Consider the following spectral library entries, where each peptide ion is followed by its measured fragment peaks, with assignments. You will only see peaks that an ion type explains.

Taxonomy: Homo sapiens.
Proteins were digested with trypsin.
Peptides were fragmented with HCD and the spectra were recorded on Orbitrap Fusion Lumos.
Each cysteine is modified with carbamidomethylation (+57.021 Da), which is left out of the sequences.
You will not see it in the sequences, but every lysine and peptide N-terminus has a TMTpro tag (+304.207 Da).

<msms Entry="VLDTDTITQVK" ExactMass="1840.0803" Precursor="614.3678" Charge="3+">
<mz>187.144 197.128 215.138 230.113 305.214 404.282 451.319 517.366 550.387 632.393 661.419 678.446 733.440 779.493 848.466 931.503 949.514 1044.586 1062.598 1145.635</mz>
<intensity>5 6 4 18 9 16 100 8 49 16 7 14 7 19 29 28 36 4 9 4</intensity>
<ion>"int TI-CO" "int TI-H2O" "int TI" "int TQ" "intact tag" "b1" "y1" "b2" "y2" "b3" "y3-NH3" "y3" "b4" "y4" "b5" "b6-H2O" "b6" "b7-H2O" "b7" "b8-H2O"</ion>
</msms>
Estimated confidence: 99%

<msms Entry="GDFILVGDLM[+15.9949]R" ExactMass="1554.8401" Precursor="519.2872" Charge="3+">
<mz>120.081 175.119 185.165 213.159 272.124 305.214 322.154 353.681 362.236 371.240 435.238 477.263 486.267 543.288 550.265 596.336 607.286 624.331 642.356 706.354 709.420 737.414 755.440 819.438 822.503 850.498</mz>
<intensity>7 5 9 3 2 6 2 3 4 12 12 30 5 46 7 9 63 95 35 37 15 100 23 19 3 34</intensity>
<ion>"immonium F" "y1" "int LV-CO" "int LV" "int VGD" "intact tag" "y2" "y6^2" "b1" "y3-CH4SO" "y3" "b2" "y4-CH4SO" "y5-CH4SO" "y4" "a3" "y5" "b3" "y6-CH4SO" "y6" "a4" "b4" "y7-CH4SO" "y7" "a5" "b5"</ion>
</msms>
Estimated confidence: 99%

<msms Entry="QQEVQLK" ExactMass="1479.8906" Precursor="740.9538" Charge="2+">
<mz>305.214 405.277 433.272 451.319 561.331 564.404 662.378 675.434 690.374 692.462 731.948 732.439 761.446 789.441 791.530 917.500 920.572 1030.584 1031.600 1048.629</mz>
<intensity>47 13 65 88 44 54 13 14 77 60 16 49 15 73 45 100 24 63 18 34</intensity>
<ion>"intact tag" "a1" "b1" "y1" "b2" "y2" "a3" "y3-NH3" "b3" "y3" "parent-H2O^2" "parent-NH3^2" "a4" "b4" "y4" "b5" "y5" "b6" "y6-NH3" "y6"</ion>
</msms>
Estimated confidence: 99%